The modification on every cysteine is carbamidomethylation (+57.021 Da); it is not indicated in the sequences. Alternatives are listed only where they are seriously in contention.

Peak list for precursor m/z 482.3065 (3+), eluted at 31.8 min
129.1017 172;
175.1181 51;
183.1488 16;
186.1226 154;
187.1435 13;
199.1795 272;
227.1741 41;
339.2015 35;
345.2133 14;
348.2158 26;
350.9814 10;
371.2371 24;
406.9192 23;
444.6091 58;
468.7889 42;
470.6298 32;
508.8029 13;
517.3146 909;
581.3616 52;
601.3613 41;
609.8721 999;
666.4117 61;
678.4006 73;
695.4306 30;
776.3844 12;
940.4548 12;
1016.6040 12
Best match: LIGKPLQPARPVR (0.99)
Modifications: none; Monoisotopic mass: 1443.9038 Da; Error: -4.2 ppm; Explained intensity: 91%; Backbone bonds with an ion: 8 of 12; Source protein: Uncharacterized protein C8orf88 (C8orf88, P0DMB2); Position in protein: 6-18; Observed mass: 1443.898 Da
Identified fragments: y1 (175.1181), y3++ (186.1226), a2 (199.1795), b2 (227.1741), int PLQ (339.2015), y6++ (348.2158), y3 (371.2371), y11+++ (406.9192), y12+++ (444.6091), y8++ (468.7889), y9-NH3++ (508.8029), y9++ (517.3146), y10++ (581.3616), y11-NH3++ (601.3613), y11++ (609.8721), y12++ (666.4117), y6-NH3 (678.4006), y6 (695.4306), y9-NH3 (1016.6040)

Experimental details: The sample was prepared from Homo sapiens. Protein digestion was performed with trypsin. These are HCD spectra.